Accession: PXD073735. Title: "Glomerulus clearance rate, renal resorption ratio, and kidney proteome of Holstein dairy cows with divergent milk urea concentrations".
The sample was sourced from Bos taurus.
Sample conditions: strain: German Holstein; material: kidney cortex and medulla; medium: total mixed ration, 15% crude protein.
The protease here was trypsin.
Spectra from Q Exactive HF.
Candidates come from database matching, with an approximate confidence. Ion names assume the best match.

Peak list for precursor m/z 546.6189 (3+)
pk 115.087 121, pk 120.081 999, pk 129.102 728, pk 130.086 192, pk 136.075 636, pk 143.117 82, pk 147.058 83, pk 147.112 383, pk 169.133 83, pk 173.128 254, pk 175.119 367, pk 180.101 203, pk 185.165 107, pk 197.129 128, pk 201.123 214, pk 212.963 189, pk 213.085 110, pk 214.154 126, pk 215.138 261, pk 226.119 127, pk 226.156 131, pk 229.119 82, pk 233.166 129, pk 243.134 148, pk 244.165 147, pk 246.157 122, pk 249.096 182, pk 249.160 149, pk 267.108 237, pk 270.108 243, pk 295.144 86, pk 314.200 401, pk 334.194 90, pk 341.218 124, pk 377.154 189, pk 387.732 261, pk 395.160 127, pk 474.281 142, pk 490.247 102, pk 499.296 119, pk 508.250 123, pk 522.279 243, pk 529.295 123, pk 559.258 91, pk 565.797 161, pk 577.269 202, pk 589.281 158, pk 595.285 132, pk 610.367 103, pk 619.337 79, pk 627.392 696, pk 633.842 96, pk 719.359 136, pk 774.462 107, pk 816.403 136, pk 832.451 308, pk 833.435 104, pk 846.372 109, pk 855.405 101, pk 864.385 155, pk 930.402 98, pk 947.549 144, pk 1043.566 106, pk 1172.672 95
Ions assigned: imm F at 120.081; y(1)-H2O at 129.102; y(5) at 627.392; y(5)²⁺ at 314.200; y(1) at 147.112; y(6)²⁺ at 387.732; int. IS-CO at 173.128; int. PGD at 270.108; y(9)²⁺ at 522.279; b(2) at 267.108; int. IS at 201.123; b(5)-H2O at 577.269; y(1)-NH3 at 130.086; b(3)-H2O at 377.154; b(2)-H2O at 249.096; y(10)²⁺ at 565.797; b(8) at 864.385; b(5) at 595.285; b(3) at 395.160; b(4) at 508.250; b(8)-H2O at 846.372; y(6) at 774.462; y(9) at 1043.566; y(5)-NH3 at 610.367; b(4)-H2O at 490.247
Top hit: EHQISPGDFPNLRK - 99%
Explained intensity: 54%
Bonds covered: 7 of 13
Protein match: EH domain-containing protein 1 (EHD1, Q5E9R3)
Location: 345-358
Protein's organism: Bos taurus
Observed mass: 1636.835 Da